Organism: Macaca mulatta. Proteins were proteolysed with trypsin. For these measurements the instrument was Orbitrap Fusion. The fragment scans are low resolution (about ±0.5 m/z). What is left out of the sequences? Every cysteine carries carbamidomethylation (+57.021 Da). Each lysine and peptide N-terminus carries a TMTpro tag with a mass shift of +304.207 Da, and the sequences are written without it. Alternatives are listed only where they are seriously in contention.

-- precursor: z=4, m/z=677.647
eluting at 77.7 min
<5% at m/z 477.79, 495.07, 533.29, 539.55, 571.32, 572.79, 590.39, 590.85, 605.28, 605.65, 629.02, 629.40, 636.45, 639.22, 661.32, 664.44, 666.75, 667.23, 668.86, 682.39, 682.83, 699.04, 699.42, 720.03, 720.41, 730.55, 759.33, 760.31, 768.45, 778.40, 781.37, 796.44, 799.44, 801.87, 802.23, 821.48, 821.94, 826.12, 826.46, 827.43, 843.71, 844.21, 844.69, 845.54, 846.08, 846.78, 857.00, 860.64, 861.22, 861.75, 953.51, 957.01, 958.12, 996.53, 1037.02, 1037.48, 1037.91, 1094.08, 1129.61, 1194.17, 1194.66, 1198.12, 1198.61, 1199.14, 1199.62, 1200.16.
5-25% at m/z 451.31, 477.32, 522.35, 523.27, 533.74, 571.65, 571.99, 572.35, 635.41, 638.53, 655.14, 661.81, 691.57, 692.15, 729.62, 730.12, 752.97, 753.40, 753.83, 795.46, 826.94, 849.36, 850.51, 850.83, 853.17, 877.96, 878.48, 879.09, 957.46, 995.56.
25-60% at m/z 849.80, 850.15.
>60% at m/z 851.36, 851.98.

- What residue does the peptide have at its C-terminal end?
  Lysine, written K.

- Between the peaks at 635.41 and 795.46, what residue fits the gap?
  The residue matching the gap of 160.05 is cysteine (C) with carbamidomethylation, residue mass 160.03.

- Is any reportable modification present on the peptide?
  None to report.

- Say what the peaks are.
  m/z 451.31: y1
m/z 522.35: y2
m/z 635.41: y3
m/z 795.46: y4
m/z 995.56: y6
m/z 691.57: y9++
m/z 878.48: y12++
m/z 477.32: b3++
m/z 799.44: b8++
m/z 571.99: b9+++
m/z 957.01: b11++
m/z 638.53: b11+++
m/z 729.62: b13+++
m/z 753.40: b14+++
m/z 523.27: y2 isotope
m/z 636.45: y3 isotope
m/z 796.44: y4 isotope
m/z 996.53: y6 isotope

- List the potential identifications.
  TKDLLFRDDTVCLAK (99%)

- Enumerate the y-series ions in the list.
  y1, y2, y3, y4, y6, y9 and y12.

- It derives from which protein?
  Serotransferrin (TF, F7DHR8), residues 645 to 659; number of other genes with the same peptide: 1.

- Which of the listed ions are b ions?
  b3, b8, b9, b11, b13 and b14.

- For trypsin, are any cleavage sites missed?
  The missed-cleavage count is 2, with no cut after K2 and R7.